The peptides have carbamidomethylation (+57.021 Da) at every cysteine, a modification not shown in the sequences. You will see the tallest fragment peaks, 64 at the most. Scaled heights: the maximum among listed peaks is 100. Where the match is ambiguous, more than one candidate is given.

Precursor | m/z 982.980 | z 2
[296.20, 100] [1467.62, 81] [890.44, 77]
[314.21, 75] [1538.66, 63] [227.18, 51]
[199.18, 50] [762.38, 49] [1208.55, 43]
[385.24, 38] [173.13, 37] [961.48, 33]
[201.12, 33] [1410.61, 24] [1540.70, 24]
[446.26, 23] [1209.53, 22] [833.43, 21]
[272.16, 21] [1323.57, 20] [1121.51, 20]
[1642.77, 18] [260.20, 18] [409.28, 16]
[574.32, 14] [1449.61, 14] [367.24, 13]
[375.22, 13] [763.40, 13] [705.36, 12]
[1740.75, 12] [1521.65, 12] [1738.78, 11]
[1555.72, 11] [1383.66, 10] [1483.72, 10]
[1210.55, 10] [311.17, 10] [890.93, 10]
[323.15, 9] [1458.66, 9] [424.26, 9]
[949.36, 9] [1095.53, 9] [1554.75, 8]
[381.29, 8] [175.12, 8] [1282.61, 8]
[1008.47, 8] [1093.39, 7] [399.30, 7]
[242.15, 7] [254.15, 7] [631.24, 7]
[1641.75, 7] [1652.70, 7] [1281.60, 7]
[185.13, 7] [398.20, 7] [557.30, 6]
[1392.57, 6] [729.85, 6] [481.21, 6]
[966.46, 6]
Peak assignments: 260.20: y2 +LK, 375.22: y3 +D, 446.26: y4 +A, 574.32: y5 +Q, 705.36: y6 +M, 762.38: y7 +G, 833.43: y8 +A, 890.44: y9 +G, 961.48: y10 +A, 1121.51: y11 +C, 1208.55: y12 +S, 1323.57: y13 +D, 1410.61: y14 +S, 1467.62: y15 +G, 1538.66: y16 +A, 1738.78: y18 +SI, 227.18: b2 +IL, 314.21: b3 +S, 557.30: y5-NH3, 1392.57: y14-H2O, 1449.61: y15-H2O, 1521.65: y16-NH3, 296.20: b3-H2O, 409.28: b4-H2O, 199.18: a2, 173.13: LS-CO internal, 185.13: IA internal, 201.12: LS internal, 242.15: IAG internal, 254.15: SIA-H2O internal, 272.16: SIA internal, 385.24: LSIA internal
Best match: ILSIAGSDSCAGAGMQADLK
ID confidence: 99%
Modified residues: only the fixed ones; Calculated monoisotopic mass: 1963.9343 Da; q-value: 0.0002; Precursor neutral mass: 1963.945 Da

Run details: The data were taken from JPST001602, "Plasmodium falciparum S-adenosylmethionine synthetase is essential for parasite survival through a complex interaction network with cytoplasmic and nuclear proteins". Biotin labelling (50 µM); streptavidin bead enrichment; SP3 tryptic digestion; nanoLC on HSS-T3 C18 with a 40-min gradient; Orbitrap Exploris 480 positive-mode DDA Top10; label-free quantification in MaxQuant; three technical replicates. Conditions of this sample: organism: Plasmodium falciparum; strain: NF54; extract: streptavidin pull-down of biotinylated proteins; method: nanoLC-MS/MS Orbitrap Exploris 480 DDA positive mode. Enzyme: trypsin. Fragmentation was carried out by HCD.